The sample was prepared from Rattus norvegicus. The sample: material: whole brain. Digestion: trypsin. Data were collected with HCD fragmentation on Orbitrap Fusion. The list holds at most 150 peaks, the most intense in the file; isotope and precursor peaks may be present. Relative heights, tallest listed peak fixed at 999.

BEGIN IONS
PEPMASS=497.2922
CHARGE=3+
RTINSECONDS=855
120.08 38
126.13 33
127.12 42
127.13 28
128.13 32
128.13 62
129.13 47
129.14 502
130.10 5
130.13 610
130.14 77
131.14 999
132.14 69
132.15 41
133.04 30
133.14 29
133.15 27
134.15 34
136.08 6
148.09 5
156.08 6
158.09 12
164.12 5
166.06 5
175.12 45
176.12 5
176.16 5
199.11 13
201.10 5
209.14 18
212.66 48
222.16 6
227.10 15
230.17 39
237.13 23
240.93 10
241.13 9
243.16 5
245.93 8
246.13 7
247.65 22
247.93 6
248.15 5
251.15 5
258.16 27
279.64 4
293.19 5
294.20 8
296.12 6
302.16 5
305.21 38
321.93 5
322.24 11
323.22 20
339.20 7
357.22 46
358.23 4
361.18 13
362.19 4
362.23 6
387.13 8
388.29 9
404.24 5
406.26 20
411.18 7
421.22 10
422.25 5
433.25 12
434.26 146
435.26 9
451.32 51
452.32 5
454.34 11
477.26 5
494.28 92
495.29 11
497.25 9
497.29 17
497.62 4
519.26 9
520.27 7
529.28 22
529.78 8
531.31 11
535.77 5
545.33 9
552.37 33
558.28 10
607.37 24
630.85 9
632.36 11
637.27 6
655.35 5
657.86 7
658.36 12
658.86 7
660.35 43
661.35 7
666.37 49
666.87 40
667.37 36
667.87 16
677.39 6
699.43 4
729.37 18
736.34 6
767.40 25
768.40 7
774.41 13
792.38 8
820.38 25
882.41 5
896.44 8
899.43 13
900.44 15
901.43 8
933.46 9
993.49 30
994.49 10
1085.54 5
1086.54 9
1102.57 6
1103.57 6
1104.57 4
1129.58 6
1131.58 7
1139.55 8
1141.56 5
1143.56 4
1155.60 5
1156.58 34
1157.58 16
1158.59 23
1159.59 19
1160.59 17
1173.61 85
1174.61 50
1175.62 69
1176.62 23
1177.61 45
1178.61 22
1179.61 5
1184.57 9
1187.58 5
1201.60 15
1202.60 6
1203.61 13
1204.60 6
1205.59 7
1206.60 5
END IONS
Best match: (tmtpro)-TRDNFTK(tmtpro) - 90%
Molecular formula: C53[13C]14H110N14[15N]4O19
Monoisotopic mass: 1488.8546 Da
Precursor mass error: +0.1 ppm
Intensity explained: 60%
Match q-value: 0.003
Residues the ladder does not order: R2-D3
Assigned peaks:
m/z 451.32: y1
m/z 552.37: y2
m/z 699.43: y3
m/z 406.26: b1
m/z 677.39: b3
m/z 339.20: b3(2+)
m/z 545.33: b2-17
m/z 774.41: b4-17
m/z 497.29: precursor(3+)
m/z 120.08: imm. F
m/z 305.21: whole tag
m/z 126.13: reporter
m/z 127.12: reporter
m/z 127.13: reporter
m/z 128.13: reporter
m/z 128.13: reporter
m/z 129.13: reporter
m/z 129.14: reporter
m/z 130.13: reporter
m/z 130.14: reporter
m/z 131.14: reporter
m/z 132.14: reporter
m/z 132.15: reporter
m/z 133.14: reporter
m/z 133.15: reporter
m/z 134.15: reporter
m/z 452.32: y1 M+1
m/z 497.62: precursor(3+) M+1
Probable co-eluting peptide: (tmtpro)-EPEC(cam)IHVM(ox)R [z=3] - y1 175.12, y3 421.22, b2 531.31, y4 558.28, b3 660.35, b4 820.38, b5 933.46